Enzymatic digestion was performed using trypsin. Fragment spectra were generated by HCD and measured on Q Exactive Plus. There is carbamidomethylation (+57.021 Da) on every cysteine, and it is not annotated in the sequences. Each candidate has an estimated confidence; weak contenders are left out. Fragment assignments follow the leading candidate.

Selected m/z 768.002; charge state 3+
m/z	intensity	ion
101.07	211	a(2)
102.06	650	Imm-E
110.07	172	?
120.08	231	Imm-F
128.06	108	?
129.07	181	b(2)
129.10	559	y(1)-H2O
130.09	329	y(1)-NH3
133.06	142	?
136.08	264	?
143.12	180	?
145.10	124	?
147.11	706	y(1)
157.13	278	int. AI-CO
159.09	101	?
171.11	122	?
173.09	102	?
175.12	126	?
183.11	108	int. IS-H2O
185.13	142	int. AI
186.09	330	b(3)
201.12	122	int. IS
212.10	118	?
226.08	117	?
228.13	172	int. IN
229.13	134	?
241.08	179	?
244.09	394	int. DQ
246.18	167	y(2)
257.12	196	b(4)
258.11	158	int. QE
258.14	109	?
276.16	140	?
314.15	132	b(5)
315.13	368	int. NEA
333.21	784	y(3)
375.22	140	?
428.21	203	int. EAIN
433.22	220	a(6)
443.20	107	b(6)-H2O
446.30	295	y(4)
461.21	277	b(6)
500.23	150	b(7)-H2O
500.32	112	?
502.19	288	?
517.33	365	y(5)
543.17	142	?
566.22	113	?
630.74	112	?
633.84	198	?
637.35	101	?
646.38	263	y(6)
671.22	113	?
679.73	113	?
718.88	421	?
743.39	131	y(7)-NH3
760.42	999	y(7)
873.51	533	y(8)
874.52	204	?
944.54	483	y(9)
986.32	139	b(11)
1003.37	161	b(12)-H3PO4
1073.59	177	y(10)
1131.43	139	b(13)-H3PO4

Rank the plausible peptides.
AGGAGFGT(ph)DGDDQEAINEAISVK, probability 99%

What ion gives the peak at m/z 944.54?
m/z 944.54 is y(9): the last 9 residues (AINEAISVK), charge 1+.

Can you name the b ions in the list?
b2, b3, b4, b5, b6 and b11.